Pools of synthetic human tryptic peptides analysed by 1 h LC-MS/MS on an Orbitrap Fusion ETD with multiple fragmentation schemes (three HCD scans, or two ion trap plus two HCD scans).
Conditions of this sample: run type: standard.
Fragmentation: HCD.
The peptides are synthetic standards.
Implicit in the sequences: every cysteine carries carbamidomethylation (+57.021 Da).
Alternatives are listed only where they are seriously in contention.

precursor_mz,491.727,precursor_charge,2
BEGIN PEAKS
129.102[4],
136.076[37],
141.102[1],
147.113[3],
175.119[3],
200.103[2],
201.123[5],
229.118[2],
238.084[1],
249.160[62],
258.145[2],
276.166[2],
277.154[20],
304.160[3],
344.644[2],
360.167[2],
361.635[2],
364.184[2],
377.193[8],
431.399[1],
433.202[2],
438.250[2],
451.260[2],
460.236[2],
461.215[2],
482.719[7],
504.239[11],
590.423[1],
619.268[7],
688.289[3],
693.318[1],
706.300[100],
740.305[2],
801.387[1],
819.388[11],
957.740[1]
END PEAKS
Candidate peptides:
1. YLSDAEER (prob. 99%)
Modified residues: none
Monoisotopic mass: 981.4403 Da
Share of listed intensity explained: 86%
Observed mass: 981.439 Da
Annotated peaks:
136.08  Y immonium
175.12  y(1)
201.12  int. LS
249.16  a(2)
277.15  b(2)
304.16  y(2)
344.64  y(6)-18^2
364.18  b(3)
433.20  y(3)
482.72  p-18^2
504.24  y(4)
619.27  y(5)
688.29  y(6)-18
706.30  y(6)
801.39  y(7)-18
819.39  y(7)